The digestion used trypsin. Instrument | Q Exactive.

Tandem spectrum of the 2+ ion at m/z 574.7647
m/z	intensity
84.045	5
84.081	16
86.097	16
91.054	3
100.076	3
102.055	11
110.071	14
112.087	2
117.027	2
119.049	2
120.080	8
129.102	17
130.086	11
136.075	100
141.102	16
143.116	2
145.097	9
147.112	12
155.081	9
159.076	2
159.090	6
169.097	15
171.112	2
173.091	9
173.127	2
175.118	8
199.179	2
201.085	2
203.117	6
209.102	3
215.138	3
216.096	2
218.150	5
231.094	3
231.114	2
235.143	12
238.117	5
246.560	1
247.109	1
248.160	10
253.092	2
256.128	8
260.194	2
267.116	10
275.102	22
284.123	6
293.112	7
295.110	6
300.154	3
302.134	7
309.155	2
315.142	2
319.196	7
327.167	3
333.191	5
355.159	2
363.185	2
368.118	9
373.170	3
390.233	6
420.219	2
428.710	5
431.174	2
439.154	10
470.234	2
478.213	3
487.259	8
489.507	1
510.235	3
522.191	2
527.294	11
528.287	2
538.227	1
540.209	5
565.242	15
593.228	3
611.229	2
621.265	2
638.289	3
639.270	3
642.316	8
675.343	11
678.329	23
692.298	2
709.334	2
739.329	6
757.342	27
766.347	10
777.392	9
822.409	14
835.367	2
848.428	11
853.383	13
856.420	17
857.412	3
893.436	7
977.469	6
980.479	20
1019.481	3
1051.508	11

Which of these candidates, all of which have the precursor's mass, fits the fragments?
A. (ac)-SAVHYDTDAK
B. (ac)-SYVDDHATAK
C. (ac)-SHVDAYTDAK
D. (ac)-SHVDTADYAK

The answer is (ac)-SYVDDHATAK, option B.

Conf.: near certain, 99%
Ions assigned: 136.075 [immonium Y]; 757.342 [y7]; 275.102 [b2-18]; 856.420 [y8]; 129.102 [y1-18]; 84.081 [immonium K-17]; 110.071 [immonium H]; 147.112 [y1]; 102.055 [a1]; 527.294 [y5]; 130.086 [y1-17]; 439.154 [int DDHA]; 368.118 [int DDH]; 642.316 [y6]; 293.112 [b2]; 319.196 [y3]; 739.329 [y7-18]; 390.233 [y4]; 428.710 [y8^2+]; 218.150 [y2]; 510.235 [y9^2+]; 1019.481 [y9]